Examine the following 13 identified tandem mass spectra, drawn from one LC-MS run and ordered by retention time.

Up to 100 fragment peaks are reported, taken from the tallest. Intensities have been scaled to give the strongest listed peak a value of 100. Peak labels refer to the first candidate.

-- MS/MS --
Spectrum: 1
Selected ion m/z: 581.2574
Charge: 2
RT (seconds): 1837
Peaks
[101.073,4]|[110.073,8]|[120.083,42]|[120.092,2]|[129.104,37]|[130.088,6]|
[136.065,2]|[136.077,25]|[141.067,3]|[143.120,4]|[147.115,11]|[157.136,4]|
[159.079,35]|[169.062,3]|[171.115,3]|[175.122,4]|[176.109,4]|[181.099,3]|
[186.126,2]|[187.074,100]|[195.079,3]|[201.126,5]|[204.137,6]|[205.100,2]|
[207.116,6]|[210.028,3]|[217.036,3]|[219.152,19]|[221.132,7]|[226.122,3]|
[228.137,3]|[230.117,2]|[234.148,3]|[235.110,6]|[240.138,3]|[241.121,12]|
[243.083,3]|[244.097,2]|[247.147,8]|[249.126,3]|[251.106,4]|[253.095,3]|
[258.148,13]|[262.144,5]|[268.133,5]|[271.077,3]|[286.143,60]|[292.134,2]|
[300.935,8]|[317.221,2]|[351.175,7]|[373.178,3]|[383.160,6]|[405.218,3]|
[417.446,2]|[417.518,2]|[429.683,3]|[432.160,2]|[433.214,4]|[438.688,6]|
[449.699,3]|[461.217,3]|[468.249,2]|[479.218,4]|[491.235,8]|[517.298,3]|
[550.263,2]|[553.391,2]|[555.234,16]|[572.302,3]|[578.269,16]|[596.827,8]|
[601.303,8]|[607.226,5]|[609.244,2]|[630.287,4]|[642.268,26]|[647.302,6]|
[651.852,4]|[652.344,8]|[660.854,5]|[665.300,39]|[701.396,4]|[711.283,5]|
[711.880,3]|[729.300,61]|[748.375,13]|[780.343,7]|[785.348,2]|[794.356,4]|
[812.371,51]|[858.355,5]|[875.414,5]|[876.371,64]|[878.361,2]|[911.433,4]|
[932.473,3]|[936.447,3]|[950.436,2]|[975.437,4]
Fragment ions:
147.115  y1
204.137  y2
351.175  y3
555.234  y5
642.268  y6
729.300  y7
876.371  y8
438.688  y8²⁺
975.437  y9
187.074  b2
286.143  b3
433.214  b4
129.104  y1-H2O
130.088  y1-NH3
186.126  y2-H2O
491.235  y5-CH4SO
578.269  y6-CH4SO
665.300  y7-CH4SO
711.283  y7-H2O
812.371  y8-CH4SO
858.355  y8-H2O
429.683  y8-H2O²⁺
479.218  y9-H2O²⁺
169.062  b2-H2O
268.133  b3-H2O
159.079  a2
258.148  a3
405.218  a4
143.120  int(AV-CO)
171.115  int(AV)
207.116  int(FS-CO)
219.152  int(VF-CO)
235.110  int(FS)
247.147  int(VF)
120.083  immonium F
ID: DAVFSSGM[+15.9949]M[+15.9949]GK
Confidence: 99%
Alternatives: n/a

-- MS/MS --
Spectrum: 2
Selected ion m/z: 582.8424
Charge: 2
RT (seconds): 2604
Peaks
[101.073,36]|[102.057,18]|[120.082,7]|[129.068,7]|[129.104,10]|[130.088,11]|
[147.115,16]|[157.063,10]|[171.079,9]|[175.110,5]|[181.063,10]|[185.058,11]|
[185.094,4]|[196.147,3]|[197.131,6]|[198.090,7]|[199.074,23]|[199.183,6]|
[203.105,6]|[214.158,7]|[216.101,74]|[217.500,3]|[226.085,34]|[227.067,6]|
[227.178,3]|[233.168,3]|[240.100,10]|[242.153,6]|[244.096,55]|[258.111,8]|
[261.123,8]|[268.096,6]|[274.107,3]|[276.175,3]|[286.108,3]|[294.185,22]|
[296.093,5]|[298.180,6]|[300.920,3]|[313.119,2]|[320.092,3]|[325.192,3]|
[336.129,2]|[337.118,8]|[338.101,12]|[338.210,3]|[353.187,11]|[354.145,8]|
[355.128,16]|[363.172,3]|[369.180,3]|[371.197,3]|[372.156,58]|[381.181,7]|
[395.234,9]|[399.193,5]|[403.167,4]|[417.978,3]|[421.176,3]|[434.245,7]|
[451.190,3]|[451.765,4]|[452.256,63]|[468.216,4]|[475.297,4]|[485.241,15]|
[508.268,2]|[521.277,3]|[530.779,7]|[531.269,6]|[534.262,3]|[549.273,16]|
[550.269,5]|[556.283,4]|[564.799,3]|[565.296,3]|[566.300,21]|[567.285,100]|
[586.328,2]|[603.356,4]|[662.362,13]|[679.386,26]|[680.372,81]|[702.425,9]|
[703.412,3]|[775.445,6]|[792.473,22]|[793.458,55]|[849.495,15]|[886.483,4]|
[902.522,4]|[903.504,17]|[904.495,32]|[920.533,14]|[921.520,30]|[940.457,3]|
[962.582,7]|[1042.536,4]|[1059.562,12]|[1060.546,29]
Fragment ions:
147.115  y1
475.297  y4
603.356  y5
702.425  y6
849.495  y7
962.582  y8
203.105  b2
129.104  y1-H2O
130.088  y1-NH3
586.328  y5-NH3
185.094  b2-H2O
298.180  b3-H2O
175.110  a2
101.073  immonium Q
120.082  immonium F
ID: TTIFVQSQIK
Confidence: 90%
Alternatives: n/a
Probably mixed in: NEQLLNGTFK/2 at m/z 582.31, with b2 244.096, y2 294.185, b3 372.156, y3 395.234, y4 452.256, b4 485.241, y5 566.300, y6 679.386, y7 792.473, y8 920.533

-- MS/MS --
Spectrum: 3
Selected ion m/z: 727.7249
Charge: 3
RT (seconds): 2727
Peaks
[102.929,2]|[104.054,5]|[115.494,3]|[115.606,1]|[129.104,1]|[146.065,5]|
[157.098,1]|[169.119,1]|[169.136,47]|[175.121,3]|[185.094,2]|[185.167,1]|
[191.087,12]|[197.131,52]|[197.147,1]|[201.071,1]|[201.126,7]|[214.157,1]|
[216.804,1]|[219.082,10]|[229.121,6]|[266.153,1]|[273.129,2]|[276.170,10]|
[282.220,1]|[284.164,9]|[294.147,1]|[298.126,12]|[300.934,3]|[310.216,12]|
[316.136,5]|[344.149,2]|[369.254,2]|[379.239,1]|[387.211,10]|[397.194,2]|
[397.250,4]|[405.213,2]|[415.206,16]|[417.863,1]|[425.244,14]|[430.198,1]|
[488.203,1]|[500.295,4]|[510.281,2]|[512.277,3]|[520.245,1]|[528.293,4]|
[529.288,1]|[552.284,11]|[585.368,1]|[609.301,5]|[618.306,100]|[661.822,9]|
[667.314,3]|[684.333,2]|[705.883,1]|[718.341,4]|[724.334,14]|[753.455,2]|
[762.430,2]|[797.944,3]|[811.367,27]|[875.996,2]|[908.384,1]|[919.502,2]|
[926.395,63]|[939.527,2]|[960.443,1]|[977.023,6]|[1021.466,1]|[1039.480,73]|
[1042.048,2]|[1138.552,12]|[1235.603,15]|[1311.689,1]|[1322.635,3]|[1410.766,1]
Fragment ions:
585.368  y5
753.455  y7
939.527  y9
1311.689  y12
1410.766  y13
705.883  y13²⁺
762.430  y14²⁺
797.944  y15²⁺
875.996  y17²⁺
919.502  y18²⁺
977.023  y19²⁺
229.121  b2
344.149  b3
488.203  b5
129.104  y1-H2O
201.126  a2
ID: VEDSGVAIVDEKGEPAPEVLK
Confidence: 90%
Alternatives: n/a

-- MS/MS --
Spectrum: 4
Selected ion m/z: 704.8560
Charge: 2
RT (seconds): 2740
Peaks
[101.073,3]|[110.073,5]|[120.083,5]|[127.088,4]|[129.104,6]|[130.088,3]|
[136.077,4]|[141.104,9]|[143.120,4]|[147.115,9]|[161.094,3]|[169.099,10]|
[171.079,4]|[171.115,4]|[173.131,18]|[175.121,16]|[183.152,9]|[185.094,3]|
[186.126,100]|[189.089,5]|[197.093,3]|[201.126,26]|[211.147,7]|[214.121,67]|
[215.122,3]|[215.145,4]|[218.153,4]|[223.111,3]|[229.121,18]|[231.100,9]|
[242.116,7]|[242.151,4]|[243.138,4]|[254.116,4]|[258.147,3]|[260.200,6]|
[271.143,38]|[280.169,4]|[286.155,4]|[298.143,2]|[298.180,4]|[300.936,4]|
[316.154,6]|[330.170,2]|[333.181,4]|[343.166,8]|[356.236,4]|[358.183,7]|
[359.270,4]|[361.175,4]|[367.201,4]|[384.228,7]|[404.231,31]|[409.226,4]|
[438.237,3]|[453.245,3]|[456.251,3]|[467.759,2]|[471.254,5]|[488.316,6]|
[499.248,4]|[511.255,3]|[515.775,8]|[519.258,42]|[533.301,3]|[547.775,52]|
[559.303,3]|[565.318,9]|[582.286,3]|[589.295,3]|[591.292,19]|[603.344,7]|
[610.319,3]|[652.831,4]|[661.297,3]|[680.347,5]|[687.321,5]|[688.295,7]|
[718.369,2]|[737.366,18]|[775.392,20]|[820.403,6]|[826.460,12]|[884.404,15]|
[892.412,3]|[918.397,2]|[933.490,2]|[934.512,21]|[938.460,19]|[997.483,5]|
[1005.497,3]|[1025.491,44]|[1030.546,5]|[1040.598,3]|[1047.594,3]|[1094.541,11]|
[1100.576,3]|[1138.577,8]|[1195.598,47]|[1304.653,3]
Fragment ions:
147.115  y1
260.200  y2
359.270  y3
488.316  y4
603.344  y5
718.369  y6
775.392  y7
938.460  y8
1025.491  y9
1138.577  y10
1195.598  y11
214.121  b2
271.143  b3
384.228  b4
129.104  y1-H2O
130.088  y1-NH3
589.295  y11-H2O²⁺
197.093  b2-NH3
254.116  b3-NH3
367.201  b4-NH3
186.126  a2
356.236  a4
143.120  int(GL-CO)
171.115  int(GL)
173.131  int(LS-CO)
201.126  int(LS)
229.121  int(EV)
258.147  int(GLS)
136.077  immonium Y
ID: NVGLSYGDDEVLK
Confidence: 90%
Alternatives: n/a
Probably mixed in: TSATLPINVSYNK/2 at m/z 704.39, with b2 189.089, b4 361.175, y4 511.255, y8 934.512, y9 1047.594

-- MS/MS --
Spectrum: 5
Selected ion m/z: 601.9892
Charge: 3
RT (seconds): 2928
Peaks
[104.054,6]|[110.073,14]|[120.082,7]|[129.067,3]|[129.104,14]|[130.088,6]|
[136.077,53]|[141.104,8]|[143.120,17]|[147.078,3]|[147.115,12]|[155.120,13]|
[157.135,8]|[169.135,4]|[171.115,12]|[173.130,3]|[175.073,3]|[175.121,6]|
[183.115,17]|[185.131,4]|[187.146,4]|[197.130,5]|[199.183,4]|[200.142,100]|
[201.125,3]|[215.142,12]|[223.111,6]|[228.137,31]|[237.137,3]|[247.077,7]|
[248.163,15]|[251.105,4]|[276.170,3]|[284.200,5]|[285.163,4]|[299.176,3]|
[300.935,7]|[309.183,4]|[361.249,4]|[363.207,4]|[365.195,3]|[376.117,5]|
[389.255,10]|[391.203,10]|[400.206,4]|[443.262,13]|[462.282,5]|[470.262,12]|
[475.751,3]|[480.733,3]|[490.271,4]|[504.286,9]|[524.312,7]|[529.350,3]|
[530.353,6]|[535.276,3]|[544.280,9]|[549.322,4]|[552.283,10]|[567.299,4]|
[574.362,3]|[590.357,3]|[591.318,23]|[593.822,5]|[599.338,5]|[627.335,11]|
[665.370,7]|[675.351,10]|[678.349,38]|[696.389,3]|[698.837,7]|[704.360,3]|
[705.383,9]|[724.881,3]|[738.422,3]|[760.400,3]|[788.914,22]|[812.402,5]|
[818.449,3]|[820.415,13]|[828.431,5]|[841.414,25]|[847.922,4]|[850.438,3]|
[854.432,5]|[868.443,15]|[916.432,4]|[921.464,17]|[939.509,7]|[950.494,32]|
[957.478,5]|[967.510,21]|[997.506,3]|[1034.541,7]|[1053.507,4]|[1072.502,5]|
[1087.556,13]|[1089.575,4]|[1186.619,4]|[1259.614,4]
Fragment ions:
147.115  y1
248.163  y2
361.249  y3
524.312  y4
950.494  y8
475.751  y8²⁺
1087.556  y9
544.280  y9²⁺
1186.619  y10
593.822  y10²⁺
675.351  y11²⁺
724.881  y12²⁺
760.400  y13²⁺
788.914  y14²⁺
228.137  b2
129.104  y1-H2O
130.088  y1-NH3
535.276  y9-H2O²⁺
820.415  b15-H2O²⁺
200.142  a2
391.203  int(GAVY)
400.206  int(YVH)
110.073  immonium H
136.077  immonium Y
ID: NIGAVYVHPDVDYLTK
Confidence: 99%
Alternatives: n/a

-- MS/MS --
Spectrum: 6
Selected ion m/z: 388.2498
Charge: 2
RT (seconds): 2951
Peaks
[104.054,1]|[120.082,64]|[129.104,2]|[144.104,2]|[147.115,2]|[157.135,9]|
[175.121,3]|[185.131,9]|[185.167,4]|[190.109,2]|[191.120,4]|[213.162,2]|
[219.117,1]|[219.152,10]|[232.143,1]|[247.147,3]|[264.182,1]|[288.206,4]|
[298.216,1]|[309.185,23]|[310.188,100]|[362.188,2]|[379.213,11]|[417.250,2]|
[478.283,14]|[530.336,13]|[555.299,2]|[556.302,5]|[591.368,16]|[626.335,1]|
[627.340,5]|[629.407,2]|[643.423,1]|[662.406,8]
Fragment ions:
175.121  y1
232.143  y2
379.213  y3
478.283  y4
591.368  y5
662.406  y6
185.131  b2
298.216  b3
362.188  y3-NH3
157.135  a2
185.167  int(IV-CO)
213.162  int(IV)
219.152  int(VF-CO)
247.147  int(VF)
120.082  immonium F
ID: LAIVFGR
Confidence: 99%
Alternatives: n/a

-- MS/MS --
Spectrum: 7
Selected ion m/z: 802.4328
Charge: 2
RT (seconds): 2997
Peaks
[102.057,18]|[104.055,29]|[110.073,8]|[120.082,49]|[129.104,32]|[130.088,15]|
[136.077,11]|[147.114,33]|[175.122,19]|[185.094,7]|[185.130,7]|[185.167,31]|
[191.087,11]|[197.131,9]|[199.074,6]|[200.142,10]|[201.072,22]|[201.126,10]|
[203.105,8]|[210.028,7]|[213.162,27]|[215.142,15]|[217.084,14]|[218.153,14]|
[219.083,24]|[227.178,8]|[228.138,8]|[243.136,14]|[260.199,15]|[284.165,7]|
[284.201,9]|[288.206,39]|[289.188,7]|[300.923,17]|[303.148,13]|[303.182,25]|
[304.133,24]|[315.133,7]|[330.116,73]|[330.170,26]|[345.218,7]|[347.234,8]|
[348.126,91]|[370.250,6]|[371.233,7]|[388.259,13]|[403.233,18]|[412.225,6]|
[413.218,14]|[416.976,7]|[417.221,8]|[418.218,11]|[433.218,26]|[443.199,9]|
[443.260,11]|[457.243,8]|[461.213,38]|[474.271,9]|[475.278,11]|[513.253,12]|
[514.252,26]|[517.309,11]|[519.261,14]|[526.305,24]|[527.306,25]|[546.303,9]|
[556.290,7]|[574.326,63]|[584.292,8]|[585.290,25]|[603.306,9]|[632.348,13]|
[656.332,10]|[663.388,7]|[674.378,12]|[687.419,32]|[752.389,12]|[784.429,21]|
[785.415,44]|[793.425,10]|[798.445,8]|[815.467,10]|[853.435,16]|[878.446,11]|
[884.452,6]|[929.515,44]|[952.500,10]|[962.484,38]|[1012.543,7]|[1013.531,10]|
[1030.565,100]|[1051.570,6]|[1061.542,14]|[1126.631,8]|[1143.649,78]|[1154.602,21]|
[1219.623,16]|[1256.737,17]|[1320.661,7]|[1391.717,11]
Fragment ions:
147.114  y1
260.199  y2
388.259  y3
517.309  y4
574.326  y5
815.467  y7
929.515  y8
1030.565  y9
1143.649  y10
1256.737  y11
219.083  b2
348.126  b3
461.213  b4
129.104  y1-H2O
130.088  y1-NH3
370.250  y3-H2O
371.233  y3-NH3
798.445  y7-NH3
1013.531  y9-NH3
1126.631  y10-NH3
201.072  b2-H2O
330.116  b3-H2O
443.199  b4-H2O
556.290  b5-H2O
191.087  a2
433.218  a4
793.425  precursor-H2O²⁺
315.133  int(GEQ)
330.170  int(SEI)
413.218  int(NQIG)
457.243  int(LTNQ)
102.057  immonium E
104.055  immonium M
ID: MSEILTNQIGEQLK
Confidence: 99%
Alternatives: n/a

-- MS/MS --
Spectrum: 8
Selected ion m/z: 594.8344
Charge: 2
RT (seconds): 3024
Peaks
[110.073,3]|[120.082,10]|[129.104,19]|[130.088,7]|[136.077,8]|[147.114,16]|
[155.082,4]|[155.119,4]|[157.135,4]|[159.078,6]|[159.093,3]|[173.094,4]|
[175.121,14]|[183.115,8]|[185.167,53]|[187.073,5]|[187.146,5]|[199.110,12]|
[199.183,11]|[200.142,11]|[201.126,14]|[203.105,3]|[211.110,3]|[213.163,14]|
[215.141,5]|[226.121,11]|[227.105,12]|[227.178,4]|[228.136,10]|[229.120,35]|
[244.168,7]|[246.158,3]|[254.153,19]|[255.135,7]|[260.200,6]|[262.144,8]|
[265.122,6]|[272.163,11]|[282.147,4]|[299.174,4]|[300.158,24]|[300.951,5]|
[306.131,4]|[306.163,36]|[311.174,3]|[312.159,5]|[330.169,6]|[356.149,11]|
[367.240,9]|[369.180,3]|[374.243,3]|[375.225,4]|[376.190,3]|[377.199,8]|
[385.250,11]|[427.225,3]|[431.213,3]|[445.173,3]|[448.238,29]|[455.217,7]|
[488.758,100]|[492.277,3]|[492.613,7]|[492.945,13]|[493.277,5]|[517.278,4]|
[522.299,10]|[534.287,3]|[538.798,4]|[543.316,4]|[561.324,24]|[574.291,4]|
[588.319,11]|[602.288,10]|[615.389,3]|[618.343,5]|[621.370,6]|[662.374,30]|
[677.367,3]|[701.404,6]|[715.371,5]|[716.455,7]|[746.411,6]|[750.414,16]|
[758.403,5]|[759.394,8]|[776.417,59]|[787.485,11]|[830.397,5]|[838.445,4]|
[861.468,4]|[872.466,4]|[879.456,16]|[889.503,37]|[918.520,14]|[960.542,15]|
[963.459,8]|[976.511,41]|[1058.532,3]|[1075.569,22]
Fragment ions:
147.114  y1
262.144  y2
375.225  y3
522.299  y4
621.370  y5
750.414  y6
879.456  y7
976.511  y8
488.758  y8²⁺
213.163  b2
129.104  y1-H2O
130.088  y1-NH3
185.167  a2
356.149  int(PEE)
376.190  int(EVF)
455.217  int(PEEV)
602.288  int(PEEVF)
715.371  int(PEEVFI)
120.082  immonium F
ID: VIPEEVFIDK
Confidence: 99%
Alternatives: n/a

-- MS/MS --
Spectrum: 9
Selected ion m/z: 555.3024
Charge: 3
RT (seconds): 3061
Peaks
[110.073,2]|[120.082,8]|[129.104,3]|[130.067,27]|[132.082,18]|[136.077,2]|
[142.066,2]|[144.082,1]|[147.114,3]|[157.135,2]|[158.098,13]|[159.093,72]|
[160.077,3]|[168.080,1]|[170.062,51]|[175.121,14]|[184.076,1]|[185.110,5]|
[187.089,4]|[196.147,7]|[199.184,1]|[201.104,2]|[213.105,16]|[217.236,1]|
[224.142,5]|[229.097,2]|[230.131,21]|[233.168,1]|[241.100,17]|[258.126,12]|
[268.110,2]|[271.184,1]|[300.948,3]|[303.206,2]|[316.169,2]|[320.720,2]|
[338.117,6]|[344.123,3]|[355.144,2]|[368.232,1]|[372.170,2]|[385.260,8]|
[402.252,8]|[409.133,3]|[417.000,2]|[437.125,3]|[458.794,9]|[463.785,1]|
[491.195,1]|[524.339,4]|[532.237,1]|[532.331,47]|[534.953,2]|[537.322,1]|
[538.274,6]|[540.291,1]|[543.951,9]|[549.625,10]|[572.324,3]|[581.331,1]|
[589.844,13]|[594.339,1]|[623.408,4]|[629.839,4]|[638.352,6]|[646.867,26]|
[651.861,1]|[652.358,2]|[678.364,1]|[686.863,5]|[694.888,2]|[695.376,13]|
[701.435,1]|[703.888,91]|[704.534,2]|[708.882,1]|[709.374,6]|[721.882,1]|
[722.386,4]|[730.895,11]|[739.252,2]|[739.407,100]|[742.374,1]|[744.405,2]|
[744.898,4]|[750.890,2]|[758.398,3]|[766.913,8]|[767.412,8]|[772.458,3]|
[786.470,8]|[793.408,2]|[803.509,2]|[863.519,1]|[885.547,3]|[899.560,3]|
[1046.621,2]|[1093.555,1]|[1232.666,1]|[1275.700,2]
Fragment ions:
175.121  y1
385.260  y3
271.184  y4²⁺
320.720  y5²⁺
402.252  y6²⁺
458.794  y7²⁺
532.331  y8²⁺
589.844  y9²⁺
646.867  y10²⁺
703.888  y11²⁺
739.407  y12²⁺
258.126  b2
372.170  b3
368.232  y3-NH3
524.339  y4-NH3
623.408  y5-NH3
786.470  y6-NH3
899.560  y7-NH3
1046.621  y8-NH3
581.331  y9-NH3²⁺
1275.700  y10-NH3
638.352  y10-NH3²⁺
694.888  y11-H2O²⁺
695.376  y11-NH3²⁺
730.895  y12-NH3²⁺
355.144  b3-NH3
230.131  a2
549.625  precursor-NH3³⁺
229.097  int(NN)
344.123  int(NND)
491.195  int(NNDF)
120.082  immonium F
136.077  immonium Y
159.093  immonium W
ID: WANNDFLYVRPIR
Confidence: 99%
Alternatives: n/a

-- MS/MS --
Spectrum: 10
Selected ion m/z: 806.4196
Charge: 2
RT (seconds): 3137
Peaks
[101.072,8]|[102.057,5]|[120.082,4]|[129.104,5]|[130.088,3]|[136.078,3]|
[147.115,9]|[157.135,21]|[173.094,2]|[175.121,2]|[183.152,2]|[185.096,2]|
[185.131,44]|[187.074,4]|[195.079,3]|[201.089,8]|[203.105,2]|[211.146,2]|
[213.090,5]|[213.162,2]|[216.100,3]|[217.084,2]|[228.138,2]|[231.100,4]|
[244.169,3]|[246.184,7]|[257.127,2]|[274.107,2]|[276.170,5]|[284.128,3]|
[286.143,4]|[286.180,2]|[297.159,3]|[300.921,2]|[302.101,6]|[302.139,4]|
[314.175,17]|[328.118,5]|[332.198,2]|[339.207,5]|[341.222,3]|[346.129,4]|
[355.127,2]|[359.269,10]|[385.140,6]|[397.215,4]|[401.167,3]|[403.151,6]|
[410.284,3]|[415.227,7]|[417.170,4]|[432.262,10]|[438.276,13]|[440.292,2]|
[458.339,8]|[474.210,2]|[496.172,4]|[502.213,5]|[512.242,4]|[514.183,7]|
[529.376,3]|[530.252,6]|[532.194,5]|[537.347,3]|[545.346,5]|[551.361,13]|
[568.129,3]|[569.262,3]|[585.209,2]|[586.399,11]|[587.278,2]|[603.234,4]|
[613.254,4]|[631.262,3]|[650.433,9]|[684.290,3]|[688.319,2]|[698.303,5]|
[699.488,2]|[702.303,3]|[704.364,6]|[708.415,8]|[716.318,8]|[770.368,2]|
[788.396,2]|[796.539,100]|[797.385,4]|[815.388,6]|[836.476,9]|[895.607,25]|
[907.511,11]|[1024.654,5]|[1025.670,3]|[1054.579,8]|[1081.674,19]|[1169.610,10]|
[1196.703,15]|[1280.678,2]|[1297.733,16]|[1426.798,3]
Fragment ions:
175.121  y1
276.170  y2
432.262  y4
545.346  y5
708.415  y6
836.476  y7
907.511  y8
1054.579  y9
1169.610  y10
704.364  y12-H2O²⁺
297.159  b3-H2O
101.072  immonium Q
120.082  immonium F
136.078  immonium Y
ID: VSQQDFAQYLGVTR
Confidence: 90%
Alternatives: n/a

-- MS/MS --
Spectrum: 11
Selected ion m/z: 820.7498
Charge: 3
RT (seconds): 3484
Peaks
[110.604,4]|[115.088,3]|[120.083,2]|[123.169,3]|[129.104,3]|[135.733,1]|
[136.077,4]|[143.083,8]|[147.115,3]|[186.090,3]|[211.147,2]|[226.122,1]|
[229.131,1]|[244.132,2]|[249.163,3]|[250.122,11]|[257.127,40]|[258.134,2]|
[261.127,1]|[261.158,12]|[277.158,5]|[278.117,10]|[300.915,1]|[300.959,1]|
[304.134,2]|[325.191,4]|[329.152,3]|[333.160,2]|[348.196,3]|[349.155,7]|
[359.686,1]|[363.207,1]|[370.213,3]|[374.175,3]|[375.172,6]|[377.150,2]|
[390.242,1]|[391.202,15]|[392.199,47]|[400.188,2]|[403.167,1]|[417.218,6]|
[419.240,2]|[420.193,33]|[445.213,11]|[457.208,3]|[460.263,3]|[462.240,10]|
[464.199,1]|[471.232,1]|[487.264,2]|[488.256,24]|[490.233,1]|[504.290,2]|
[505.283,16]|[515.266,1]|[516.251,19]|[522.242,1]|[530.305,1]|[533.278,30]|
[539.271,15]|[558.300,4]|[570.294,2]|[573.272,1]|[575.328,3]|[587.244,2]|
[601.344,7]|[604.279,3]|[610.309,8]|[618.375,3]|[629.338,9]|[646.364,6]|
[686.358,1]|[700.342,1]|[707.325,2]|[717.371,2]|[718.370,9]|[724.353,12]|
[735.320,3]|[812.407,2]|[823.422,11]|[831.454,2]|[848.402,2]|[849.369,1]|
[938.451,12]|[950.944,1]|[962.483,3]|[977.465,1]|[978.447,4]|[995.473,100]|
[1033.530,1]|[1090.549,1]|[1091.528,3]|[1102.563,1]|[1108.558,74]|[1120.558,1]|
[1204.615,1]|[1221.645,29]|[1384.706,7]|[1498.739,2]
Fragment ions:
522.242  y4
718.370  y6
359.686  y6²⁺
831.454  y7
962.483  y8
1033.530  y9
1120.558  y10
1498.739  b14
604.279  y5-NH3
700.342  y6-H2O
1102.563  y10-H2O
120.083  immonium F
ID: AFHDGLLTLQDESAMLPVESMR
Confidence: 90%
Alternatives: n/a
Probably mixed in: AANYLIGDVNAFMNK/2 at m/z 820.92, with b2 143.083, y1 147.115, b3 257.127, y2 261.158, y3 392.199, b4 420.193, b5 533.278, y4 539.271, y5 610.309, b6 646.364, y6 724.353, y7 823.422, y8 938.451, y9 995.473, y10 1108.558, y11 1221.645, y12 1384.706

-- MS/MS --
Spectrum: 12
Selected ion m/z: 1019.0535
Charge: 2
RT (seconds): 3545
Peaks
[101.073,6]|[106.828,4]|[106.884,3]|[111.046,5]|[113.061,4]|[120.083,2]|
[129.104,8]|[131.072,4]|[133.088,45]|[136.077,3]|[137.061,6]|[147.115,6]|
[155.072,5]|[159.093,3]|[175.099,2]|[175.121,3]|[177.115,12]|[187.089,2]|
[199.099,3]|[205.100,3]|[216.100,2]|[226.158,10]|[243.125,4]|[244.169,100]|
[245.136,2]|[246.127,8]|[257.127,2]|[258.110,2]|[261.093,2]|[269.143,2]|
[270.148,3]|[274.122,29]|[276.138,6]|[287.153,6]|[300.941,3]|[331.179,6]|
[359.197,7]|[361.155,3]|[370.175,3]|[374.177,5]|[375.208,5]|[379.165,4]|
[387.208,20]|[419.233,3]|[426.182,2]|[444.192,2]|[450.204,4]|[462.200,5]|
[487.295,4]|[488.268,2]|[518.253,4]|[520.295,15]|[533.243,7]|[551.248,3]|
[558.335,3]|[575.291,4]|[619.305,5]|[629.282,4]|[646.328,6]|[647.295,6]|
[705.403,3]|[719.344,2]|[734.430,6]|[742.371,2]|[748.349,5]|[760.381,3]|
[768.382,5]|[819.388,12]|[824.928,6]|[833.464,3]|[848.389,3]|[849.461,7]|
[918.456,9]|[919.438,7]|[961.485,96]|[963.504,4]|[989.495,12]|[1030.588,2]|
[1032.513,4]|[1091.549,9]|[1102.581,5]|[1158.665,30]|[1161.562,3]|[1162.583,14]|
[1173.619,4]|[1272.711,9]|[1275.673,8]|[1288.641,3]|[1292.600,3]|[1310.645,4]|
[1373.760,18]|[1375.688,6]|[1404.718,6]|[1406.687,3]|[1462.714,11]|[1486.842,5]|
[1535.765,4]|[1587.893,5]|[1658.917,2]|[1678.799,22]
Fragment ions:
175.121  y1
520.295  y4
734.430  y6
849.461  y7
1158.665  y10
1272.711  y11
1373.760  y12
1486.842  y13
1587.893  y14
1658.917  y15
379.165  b3
450.204  b4
551.248  b5
1404.718  b13
361.155  b3-H2O
533.243  b5-H2O
646.328  b6-H2O
101.073  immonium Q
120.083  immonium F
136.077  immonium Y
ID: YSQATITNPVIDTLPFTR
Confidence: 99%
Alternatives: n/a
Probably mixed in: GFAADISSDALAVAEMNAQR/2 at m/z 1018.99, with b2 205.100, b3 276.138, b5 462.200, b6 575.291, y5 619.305, y6 748.349, y7 819.388, y8 918.456, y9 989.495, y10 1102.581, y11 1173.619, y12 1288.641, y13 1375.688, y14 1462.714

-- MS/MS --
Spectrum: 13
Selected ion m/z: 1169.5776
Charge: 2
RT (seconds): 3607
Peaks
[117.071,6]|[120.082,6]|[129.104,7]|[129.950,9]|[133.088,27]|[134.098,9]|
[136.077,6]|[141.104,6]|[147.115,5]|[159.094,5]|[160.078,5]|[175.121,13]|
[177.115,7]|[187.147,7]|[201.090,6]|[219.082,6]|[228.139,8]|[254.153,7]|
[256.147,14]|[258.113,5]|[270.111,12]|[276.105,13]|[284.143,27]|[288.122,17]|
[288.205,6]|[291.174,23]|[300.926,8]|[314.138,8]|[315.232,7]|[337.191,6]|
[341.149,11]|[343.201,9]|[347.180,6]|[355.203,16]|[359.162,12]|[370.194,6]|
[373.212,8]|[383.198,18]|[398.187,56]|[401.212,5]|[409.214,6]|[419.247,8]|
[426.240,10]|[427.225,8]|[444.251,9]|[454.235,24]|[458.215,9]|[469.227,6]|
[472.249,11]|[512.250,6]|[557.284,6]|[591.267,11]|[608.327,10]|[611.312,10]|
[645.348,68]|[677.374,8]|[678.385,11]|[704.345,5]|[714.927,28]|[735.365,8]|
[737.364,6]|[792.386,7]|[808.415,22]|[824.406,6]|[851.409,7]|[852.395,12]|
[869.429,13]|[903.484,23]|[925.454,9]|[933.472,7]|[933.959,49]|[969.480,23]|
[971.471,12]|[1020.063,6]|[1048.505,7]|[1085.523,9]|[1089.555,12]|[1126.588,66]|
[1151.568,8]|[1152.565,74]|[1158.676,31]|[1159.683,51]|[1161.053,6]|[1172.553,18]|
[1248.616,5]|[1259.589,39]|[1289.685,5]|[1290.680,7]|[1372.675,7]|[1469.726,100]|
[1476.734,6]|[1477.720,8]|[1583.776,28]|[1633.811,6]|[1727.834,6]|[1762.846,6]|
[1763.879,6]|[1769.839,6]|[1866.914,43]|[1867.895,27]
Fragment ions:
175.121  y1
288.205  y2
419.247  y3
645.348  y5
808.415  y6
971.471  y7
1085.523  y8
1172.553  y9
1259.589  y10
1372.675  y11
1469.726  y12
735.365  y12²⁺
1583.776  y13
792.386  y13²⁺
1769.839  y14
1866.914  y15
933.959  y15²⁺
969.480  y16²⁺
288.122  b3
401.212  b4
472.249  b5
869.429  b8
925.454  y15-NH3²⁺
270.111  b3-H2O
383.198  b4-H2O
454.235  b5-H2O
737.364  b7-H2O
851.409  b8-H2O
852.395  b8-NH3
373.212  a4
444.251  a5
1161.053  precursor-NH3²⁺
256.147  int(PW-CO)
284.143  int(PW)
343.201  int(GTIA)
398.187  int(PWN)
469.227  int(APWN)
608.327  int(PWNPI)
136.077  immonium Y
159.094  immonium W
ID: EGTIAPWNPISSNYYPEMLR
Confidence: 99%
Alternatives: n/a

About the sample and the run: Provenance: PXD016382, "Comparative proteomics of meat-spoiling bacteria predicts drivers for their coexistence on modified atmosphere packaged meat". The sample: material: bacterial cells; medium: meat simulation medium; time: exponential growth phase. Proteins were cut into peptides with trypsin. Acquisition: HCD on Q Exactive HF-X.